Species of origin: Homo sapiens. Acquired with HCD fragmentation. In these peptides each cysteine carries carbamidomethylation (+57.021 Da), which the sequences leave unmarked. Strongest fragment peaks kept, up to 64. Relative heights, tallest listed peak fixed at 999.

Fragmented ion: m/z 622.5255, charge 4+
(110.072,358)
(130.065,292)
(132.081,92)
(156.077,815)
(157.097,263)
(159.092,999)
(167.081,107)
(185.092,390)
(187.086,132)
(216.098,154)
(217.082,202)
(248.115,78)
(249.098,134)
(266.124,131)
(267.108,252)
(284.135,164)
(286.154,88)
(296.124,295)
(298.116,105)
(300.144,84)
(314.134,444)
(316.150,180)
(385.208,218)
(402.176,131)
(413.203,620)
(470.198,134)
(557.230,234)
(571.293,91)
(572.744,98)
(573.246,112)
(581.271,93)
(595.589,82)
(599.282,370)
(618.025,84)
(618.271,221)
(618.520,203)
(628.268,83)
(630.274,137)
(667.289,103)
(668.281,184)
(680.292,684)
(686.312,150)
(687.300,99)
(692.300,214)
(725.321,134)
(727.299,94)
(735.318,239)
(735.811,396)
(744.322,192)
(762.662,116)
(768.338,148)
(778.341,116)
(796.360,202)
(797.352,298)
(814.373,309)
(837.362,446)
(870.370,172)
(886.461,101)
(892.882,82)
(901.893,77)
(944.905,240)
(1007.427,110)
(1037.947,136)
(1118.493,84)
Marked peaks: 156.077 is y1+ +H, 284.135 is y2+ +Q, 470.198 is y4+ +GE, 557.230 is y5+ +S, 870.370 is y8+ +GQQ, 1007.427 is y9+ +H, 572.744 is y10++ +H, 680.292 is y12++ +SQ, 744.322 is y13++ +Q, 837.362 is y14++ +W, 944.905 is y16++ +SQ, 630.274 is y16+++, 725.321 is y18+++ +VW, 768.338 is y19+++ +E, 797.352 is y20+++ +S, 185.092 is b2+ +PS, 314.134 is b3+ +E, 413.203 is b4+ +V, 599.282 is b5+ +W, 686.312 is b6+ +S, 814.373 is b7+ +Q, 735.318 is b19+++, 266.124 is y2-H2O+, 267.108 is y2-NH3+, 628.268 is y11-NH3++, 735.811 is y13-NH3++, 167.081 is b2-H2O+, 296.124 is b3-H2O+, 581.271 is b5-H2O+, 796.360 is b7-H2O+, 157.097 is a2+, 385.208 is a4+, 618.025 is p-H2O++++, 618.271 is p-NH3++++, 216.098 is int. SQ, 217.082 is int. SE, 286.154 is int. VW, 316.150 is int. SEV, 402.176 is int. WSQ, 110.072 is immonium H, 159.092 is immonium W, 573.246 is y10++ isotope, 618.520 is p-NH3++++ isotope
Shortlist:
1. PSEVWSQWQSQHHGQQSGEQH, confident
PTMs: none; Formula: C106H147N35O36; Mass error: -0.8 ppm; Matched intensity: 82%; Source protein: Aryl hydrocarbon receptor nuclear translocator 2 (ARNT2, Q9HBZ2); Protein positions: 653-673; Species: Homo sapiens; Neutral mass: 2486.073 Da